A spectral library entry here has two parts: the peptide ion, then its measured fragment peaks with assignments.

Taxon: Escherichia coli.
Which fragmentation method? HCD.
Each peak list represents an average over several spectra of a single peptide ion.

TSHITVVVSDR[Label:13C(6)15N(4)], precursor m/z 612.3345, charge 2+
90.095 [7.35]
93.045 [3.66]
95.061 [2.83]
101.071 [3.07]
110.072 [100.00] <immonium H>
120.081 [4.42]
120.095 [3.92]
122.085 [2.91]
129.102 [12.43]
130.086 [3.46]
136.076 [4.61]
137.116 [5.79]
138.066 [9.39]
147.113 [2.94]
167.093 [3.70]
167.104 [6.30]
169.133 [2.84]
171.149 [3.74] <internal-VV-CO>
173.128 [4.59] <internal-TV-CO>
178.134 [5.73]
185.127 [43.43] <y1>
197.128 [4.23]
199.144 [4.38] <internal-VV>
201.123 [10.11] <internal-TV>
207.088 [2.56] <internal-SH-H2O>
218.104 [4.75]
220.119 [5.18]
223.155 [28.78] <internal-HI-CO>
225.098 [12.01] <internal-SH>
239.095 [3.29]
246.098 [7.88]
251.150 [15.44] <internal-HI>
264.109 [5.52]
264.145 [2.96]
278.124 [4.45]
282.131 [3.49]
285.009 [4.04]
290.125 [9.17]
290.161 [3.35]
296.135 [2.69]
296.197 [5.37]
299.061 [2.90]
300.191 [10.40] <internal-TVV>
308.135 [27.78] <b3-H2O>
326.146 [43.58] <b3>
338.182 [2.84] <internal-SHI>
355.070 [3.49]
357.067 [4.01]
369.162 [8.39]
387.186 [4.77] <y3>
411.235 [3.04] <a4>
413.276 [2.62] <internal-ITVV>
439.230 [4.21] <b4>
468.230 [4.91]
486.254 [7.15] <y4>
522.267 [2.93] <b5-H2O>
585.323 [14.95] <y5>
684.391 [16.25] <y6>
741.413 [5.91]
767.426 [5.39] <y7-H2O>
784.437 [3.98]
785.439 [79.64] <y7>
880.510 [4.14] <y8-H2O>
898.523 [39.87] <y8>
Probability: 0.99

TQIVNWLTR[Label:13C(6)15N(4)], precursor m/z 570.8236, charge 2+
90.095 [20.34]
91.054 [8.31]
101.071 [16.77] <immonium Q>
102.055 [8.30]
110.071 [41.99]
119.081 [100.00]
120.081 [44.09]
120.095 [8.03]
129.066 [8.10]
129.102 [22.05]
130.065 [9.98]
136.075 [34.84]
137.116 [15.72]
140.070 [6.40]
141.102 [8.16]
143.117 [13.07]
155.126 [6.09]
157.133 [6.50]
158.092 [6.00]
159.091 [27.56] <immonium W>
167.092 [8.20]
167.103 [10.05]
169.097 [7.41]
169.133 [9.28]
171.112 [7.29]
173.128 [14.75]
175.118 [15.73]
178.049 [10.02]
183.112 [9.30]
183.149 [12.52]
185.127 [52.88] <y1>
185.164 [14.51]
187.143 [10.55]
195.076 [48.32]
196.144 [7.24]
197.128 [11.96]
201.123 [17.26]
202.118 [7.16] <a2>
207.112 [6.71]
211.143 [9.97]
212.102 [11.55] <b2-H2O>
213.086 [7.20] <b2-NH3>
213.159 [9.78]
214.118 [13.20]
215.138 [9.97]
230.113 [91.65] <b2>
237.123 [7.54]
268.151 [13.50]
272.174 [7.04]
273.134 [15.21]
286.174 [14.53] <y2>
301.129 [15.60]
327.201 [16.11] <internal-IVN>
338.181 [6.78]
343.196 [7.06] <b3>
381.233 [7.19]
399.258 [11.98] <y3>
400.197 [11.95] <internal-VNW>
414.212 [8.62] <internal-NWL>
585.337 [15.88] <y4>
682.353 [7.57] <y5-NH3>
699.379 [36.82] <y5>
798.447 [52.25] <y6>
911.531 [54.54] <y7>
Probability: 0.99

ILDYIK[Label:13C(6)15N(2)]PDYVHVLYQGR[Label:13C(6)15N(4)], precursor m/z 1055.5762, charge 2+
90.095 [46.95]
91.054 [9.46]
101.071 [20.21] <immonium Q>
102.055 [13.61]
110.071 [100.00] <immonium H>
115.087 [11.95]
120.081 [36.30]
129.066 [9.38]
129.102 [47.80]
136.075 [75.29] <immonium Y>
137.116 [68.07]
141.102 [9.20]
143.118 [8.95]
145.061 [9.75]
155.081 [10.32]
155.127 [9.27]
157.133 [10.12]
167.092 [8.82]
169.097 [11.02]
169.133 [11.56]
171.112 [10.98]
173.128 [9.15]
175.118 [18.57]
181.097 [9.46]
183.112 [9.03]
183.149 [13.23]
185.127 [35.79] <y1>
197.128 [19.21]
199.180 [32.98] <a2>
201.123 [22.67]
209.103 [8.56]
211.143 [14.92]
212.102 [15.26]
213.086 [12.65]
215.139 [10.40]
216.097 [9.80]
226.118 [18.87]
227.175 [32.42] <b2>
229.118 [22.38]
230.113 [12.30]
242.149 [11.07] <y2>
249.159 [15.25]
251.102 [20.91]
251.149 [14.70]
274.103 [14.58]
279.097 [16.96]
282.180 [12.23]
283.139 [10.74]
298.139 [10.34]
311.170 [8.78]
312.154 [10.23]
316.149 [10.21]
342.201 [84.81] <b3>
376.149 [10.25] <internal-PDY>
477.270 [19.90] <a4>
505.265 [10.23] <b4>
612.276 [11.57] <internal-PDYVH>
646.354 [14.06] <y5>
711.344 [9.54] <internal-PDYVHV>
745.422 [9.14] <y6>
882.480 [15.04] <y7>
1144.613 [18.43] <y9>
1356.690 [43.14] <y11>
1492.797 [9.33] <y12>
Probability: 0.99